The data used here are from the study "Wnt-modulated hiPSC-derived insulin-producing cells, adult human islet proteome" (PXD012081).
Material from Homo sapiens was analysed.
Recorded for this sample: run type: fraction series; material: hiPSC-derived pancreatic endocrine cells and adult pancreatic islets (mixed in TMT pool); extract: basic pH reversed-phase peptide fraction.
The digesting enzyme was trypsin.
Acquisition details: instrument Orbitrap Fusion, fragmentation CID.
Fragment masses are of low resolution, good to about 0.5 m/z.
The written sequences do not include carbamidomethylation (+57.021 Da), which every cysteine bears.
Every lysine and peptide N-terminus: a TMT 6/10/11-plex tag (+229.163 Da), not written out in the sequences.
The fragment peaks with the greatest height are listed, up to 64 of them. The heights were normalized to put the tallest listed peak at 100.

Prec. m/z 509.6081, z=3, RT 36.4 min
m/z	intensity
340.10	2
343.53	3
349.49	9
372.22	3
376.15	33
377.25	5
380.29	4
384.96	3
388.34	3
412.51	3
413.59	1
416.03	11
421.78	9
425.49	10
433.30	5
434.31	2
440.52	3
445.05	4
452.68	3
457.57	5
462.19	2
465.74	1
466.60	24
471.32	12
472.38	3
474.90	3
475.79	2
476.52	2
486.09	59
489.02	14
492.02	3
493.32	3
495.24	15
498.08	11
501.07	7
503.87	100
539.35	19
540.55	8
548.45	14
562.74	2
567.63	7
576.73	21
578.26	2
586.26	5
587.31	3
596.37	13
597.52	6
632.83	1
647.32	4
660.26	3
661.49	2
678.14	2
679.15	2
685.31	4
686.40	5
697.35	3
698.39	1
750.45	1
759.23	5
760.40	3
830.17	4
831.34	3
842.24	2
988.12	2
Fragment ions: 503.87 precursor-H2O(3+) | 486.09 b8-H2O(2+) | 376.15 y1 | 466.60 b7(2+) | 576.73 b9(2+) | 539.35 y2 | 596.37 y3 | 416.03 b6(2+) | 425.49 y6-H2O(2+) | 349.49 y4(2+) | 540.55 y2+i | 597.52 y3+i | 759.23 b5 | 377.25 y1+i | 380.29 b5(2+) | 697.35 y4 | 760.40 b5+i | 660.26 b4 | 698.39 y4+i
Proposed peptides:
* DGEEVATGYK (0.99)
Molecular formula: C61[13C]8H109N13[15N]2O23 | Bond coverage: 6 of 9 | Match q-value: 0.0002 | From protein: Arylsulfatase B (ARSB, P15848) | Residues: 198-207 | Taxon: Homo sapiens | Order not shown by the fragments: D1-E4